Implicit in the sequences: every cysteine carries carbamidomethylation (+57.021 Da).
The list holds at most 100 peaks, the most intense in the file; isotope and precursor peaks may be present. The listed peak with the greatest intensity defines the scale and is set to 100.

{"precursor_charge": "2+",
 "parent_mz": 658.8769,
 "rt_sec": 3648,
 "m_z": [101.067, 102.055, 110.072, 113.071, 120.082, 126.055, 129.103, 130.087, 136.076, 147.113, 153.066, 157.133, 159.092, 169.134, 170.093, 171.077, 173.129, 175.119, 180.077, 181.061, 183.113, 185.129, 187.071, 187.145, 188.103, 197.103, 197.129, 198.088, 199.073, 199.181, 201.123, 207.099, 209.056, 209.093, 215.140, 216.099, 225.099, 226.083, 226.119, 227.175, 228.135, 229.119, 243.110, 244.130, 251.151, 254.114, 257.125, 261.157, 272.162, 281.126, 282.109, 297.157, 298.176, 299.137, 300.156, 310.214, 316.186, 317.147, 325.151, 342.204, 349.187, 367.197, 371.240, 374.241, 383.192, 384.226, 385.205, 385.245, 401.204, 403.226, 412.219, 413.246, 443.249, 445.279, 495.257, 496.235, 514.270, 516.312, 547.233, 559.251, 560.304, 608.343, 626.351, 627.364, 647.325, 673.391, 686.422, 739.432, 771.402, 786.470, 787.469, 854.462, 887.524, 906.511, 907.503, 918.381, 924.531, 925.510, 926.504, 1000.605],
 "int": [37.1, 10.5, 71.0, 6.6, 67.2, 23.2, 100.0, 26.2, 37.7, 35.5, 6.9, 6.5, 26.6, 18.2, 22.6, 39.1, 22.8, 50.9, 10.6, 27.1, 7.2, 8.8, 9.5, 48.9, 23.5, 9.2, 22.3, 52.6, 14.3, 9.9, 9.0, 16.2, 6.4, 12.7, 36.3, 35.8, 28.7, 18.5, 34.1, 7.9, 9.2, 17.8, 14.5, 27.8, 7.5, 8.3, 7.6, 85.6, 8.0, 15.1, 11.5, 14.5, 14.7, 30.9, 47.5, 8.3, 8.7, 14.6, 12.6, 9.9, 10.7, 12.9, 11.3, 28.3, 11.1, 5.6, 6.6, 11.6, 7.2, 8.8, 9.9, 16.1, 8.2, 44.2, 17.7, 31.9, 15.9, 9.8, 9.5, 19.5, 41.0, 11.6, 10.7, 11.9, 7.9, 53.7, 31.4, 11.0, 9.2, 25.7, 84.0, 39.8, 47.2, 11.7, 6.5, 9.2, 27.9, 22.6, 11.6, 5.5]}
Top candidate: QSTLTLLDALNK
Certainty: 99%
Mods: none
Formula: C57H101N15O20
Intensity explained: 40%
Bonds covered: 10 of 11
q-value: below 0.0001
Protein: SpoIIE family protein phosphatase (FUT82_07455, A0A0B7GYD6)
Measured neutral mass: 1315.739 Da
Order not fixed by the main ion series: Q1-S2
Fragment matches: 147.113 (y1); 261.157 (y2); 374.241 (y3); 445.279 (y4); 560.304 (y5); 673.391 (y6); 786.470 (y7); 887.524 (y8); 1000.605 (y9); 216.099 (b2); 317.147 (b3); 129.103 (y1-H2O); 130.087 (y1-NH3); 244.130 (y2-NH3); 198.088 (b2-H2O); 199.073 (b2-NH3); 299.137 (b3-H2O); 412.219 (b4-H2O); 626.351 (b6-H2O); 739.432 (b7-H2O); 854.462 (b8-H2O); 925.510 (b9-H2O); 188.103 (a2); 298.176 (int(TLT-H2O)); 300.156 (int(LDA)); 316.186 (int(TLT)); 342.204 (int(LLD)); 443.249 (int(TLLD))
Apparently also in the isolation window: QNVFSGMGDLHTGIILDR (3+), giving 175.119 (y1); 243.110 (b2); 516.312 (y4); 686.422 (y6); 787.469 (y7); 924.531 (y8)

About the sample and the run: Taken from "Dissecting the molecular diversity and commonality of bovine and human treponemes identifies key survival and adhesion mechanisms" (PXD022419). The protein sample was treated with trypsin for digestion. Analysis was carried out on Q Exactive.